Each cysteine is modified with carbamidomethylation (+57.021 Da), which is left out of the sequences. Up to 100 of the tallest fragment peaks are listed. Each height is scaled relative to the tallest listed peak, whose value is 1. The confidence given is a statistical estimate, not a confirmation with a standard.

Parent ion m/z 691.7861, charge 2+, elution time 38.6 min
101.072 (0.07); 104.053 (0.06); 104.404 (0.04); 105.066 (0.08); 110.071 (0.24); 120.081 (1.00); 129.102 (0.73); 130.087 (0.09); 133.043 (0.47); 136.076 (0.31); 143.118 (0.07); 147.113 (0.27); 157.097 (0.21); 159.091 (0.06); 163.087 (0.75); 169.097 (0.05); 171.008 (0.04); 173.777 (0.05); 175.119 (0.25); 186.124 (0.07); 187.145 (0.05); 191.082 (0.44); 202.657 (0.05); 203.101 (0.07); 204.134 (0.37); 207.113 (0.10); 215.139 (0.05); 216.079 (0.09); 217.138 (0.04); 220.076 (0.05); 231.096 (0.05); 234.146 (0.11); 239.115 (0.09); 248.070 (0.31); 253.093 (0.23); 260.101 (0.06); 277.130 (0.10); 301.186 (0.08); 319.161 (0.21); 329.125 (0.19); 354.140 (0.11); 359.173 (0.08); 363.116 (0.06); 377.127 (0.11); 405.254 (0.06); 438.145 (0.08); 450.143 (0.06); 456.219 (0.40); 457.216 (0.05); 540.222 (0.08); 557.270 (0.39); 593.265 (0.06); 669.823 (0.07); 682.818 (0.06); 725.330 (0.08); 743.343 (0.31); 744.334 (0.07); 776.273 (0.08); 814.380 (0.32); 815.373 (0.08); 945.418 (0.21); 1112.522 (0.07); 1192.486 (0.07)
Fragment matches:
m/z 147.113: y1 +K
m/z 204.134: y2 +G
m/z 319.161: y3 +D
m/z 456.219: y4 +H
m/z 557.270: y5 +T
m/z 743.343: y6 +W
m/z 814.380: y7 +A
m/z 945.418: y8 +M
m/z 1192.486: y10 +SC
m/z 191.082: b1 +(+43.01)-F
m/z 438.145: b3 +SC
m/z 129.102: y1-H2O
m/z 130.087: y1-NH3
m/z 186.124: y2-H2O
m/z 725.330: y6-H2O
m/z 260.101: b2-H2O
m/z 163.087: a1
m/z 220.076: SC-CO internal
m/z 239.115: TH internal
m/z 248.070: SC internal
m/z 253.093: HD internal
m/z 354.140: THD internal
m/z 359.173: AWT internal
m/z 363.116: CMA internal
m/z 540.222: WTHD internal
m/z 104.053: imm(M)
m/z 110.071: imm(H)
m/z 120.081: imm(F)
m/z 133.043: imm(C(cam))
m/z 159.091: imm(W)
Best candidate: (+43.01)-FSCMAWTHDGK [secure]
Calculated monoisotopic mass: 1381.5543 Da
Intensity explained: 72%
Backbone bonds with an ion: 9 of 10
From protein: Prolyl endopeptidase (PREP, P48147)
Location: 173-183
Taxon: Homo sapiens
Neutral mass: 1381.558 Da

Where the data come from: This sample is of Homo sapiens origin. Recorded for this sample: material: lung tissue; clinical group: lung squamous cell carcinoma tumor; method: label-free LC-MS/MS, Q Exactive, basic reversed-phase fractionation; fraction: bRPLC fraction 09. The peptides result from digestion with trypsin. The peptide ions were fragmented by HCD.